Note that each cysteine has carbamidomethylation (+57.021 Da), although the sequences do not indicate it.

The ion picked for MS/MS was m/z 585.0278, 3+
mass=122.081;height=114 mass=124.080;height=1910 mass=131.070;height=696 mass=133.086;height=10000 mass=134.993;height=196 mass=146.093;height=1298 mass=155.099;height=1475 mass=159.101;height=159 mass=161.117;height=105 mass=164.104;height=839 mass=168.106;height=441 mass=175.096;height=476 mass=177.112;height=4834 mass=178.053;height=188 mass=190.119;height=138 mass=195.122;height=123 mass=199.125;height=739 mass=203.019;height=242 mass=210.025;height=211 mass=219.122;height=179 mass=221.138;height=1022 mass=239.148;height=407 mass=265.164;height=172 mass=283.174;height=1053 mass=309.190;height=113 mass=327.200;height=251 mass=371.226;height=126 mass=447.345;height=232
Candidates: not identified
Observed mass: 1752.062 Da

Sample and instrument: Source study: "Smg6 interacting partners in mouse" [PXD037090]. The sample originates from Mus musculus. Experimental condition: material: testis lysate; treatment: immunoprecipitation with anti-SMG7. The peptides come from proteins digested with trypsin. Fragmentation was carried out by HCD, with LTQ Orbitrap Elite as the instrument.